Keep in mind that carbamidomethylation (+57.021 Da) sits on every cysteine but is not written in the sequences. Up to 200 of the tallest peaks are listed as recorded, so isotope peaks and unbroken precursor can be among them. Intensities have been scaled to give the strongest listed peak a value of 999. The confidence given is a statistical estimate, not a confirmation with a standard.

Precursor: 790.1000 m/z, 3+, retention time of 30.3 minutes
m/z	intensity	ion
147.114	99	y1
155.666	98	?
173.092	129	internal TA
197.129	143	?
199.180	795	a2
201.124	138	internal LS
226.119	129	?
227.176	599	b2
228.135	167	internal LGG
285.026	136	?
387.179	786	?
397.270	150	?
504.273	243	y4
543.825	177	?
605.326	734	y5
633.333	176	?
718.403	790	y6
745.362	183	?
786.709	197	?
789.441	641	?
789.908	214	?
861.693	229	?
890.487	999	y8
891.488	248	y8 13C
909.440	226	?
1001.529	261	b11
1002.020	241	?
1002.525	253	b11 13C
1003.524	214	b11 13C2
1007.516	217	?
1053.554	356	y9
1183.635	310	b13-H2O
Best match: IILGGFSQGGALSLYTALTTQQK picked at isotope +1 - 0.90
Modifications: none
Calculated monoisotopic mass: 2366.2846 Da
Backbone bonds with an ion: 8 of 22
Protein's organism: Homo sapiens
Precursor neutral mass: 2367.278 Da (M+1 peak)
Order taken from the database: L3-A11, L12-L14, T16-A17, T20-Q22

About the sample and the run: Sample: Homo sapiens. Conditions of this sample: strain: HEK293T; material: virus-like particles; genotype: GAG-unrelated bait (control). Proteolysis: trypsin. The data were collected using HCD fragmentation.